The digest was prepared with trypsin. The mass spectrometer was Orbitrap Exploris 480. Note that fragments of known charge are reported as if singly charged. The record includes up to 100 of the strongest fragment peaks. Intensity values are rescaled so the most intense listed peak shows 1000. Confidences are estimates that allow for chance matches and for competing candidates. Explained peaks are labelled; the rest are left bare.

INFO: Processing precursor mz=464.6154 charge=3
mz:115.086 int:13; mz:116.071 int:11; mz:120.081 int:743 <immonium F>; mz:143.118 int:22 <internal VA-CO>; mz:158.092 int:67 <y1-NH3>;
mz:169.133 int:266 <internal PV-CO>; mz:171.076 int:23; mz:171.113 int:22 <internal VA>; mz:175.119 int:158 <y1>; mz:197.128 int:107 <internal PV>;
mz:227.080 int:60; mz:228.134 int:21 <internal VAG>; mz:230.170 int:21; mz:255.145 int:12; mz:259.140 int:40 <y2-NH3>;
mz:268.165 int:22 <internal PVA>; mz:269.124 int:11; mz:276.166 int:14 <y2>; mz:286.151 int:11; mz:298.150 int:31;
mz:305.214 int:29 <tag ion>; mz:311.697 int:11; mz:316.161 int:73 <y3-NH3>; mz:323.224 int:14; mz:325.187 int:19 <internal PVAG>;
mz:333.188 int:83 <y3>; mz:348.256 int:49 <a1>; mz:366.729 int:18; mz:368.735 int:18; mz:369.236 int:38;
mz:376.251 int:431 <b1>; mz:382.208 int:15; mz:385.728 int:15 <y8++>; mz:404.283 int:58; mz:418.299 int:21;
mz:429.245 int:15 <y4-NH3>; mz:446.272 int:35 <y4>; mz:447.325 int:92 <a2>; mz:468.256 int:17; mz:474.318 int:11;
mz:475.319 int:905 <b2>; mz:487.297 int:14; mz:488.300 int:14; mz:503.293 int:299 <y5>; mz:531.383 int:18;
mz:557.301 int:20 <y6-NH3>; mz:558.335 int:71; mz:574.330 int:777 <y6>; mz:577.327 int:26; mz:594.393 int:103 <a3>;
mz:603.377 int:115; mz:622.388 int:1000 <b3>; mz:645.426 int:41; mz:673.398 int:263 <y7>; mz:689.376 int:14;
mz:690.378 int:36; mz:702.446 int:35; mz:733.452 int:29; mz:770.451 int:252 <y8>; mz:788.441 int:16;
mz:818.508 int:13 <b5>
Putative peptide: (+304.21)-AVFPVAGLGTR [high, 99%]
Error: -1.0 ppm
Cleavages seen: 10 of 10
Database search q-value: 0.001
Precursor neutral mass: 1390.824 Da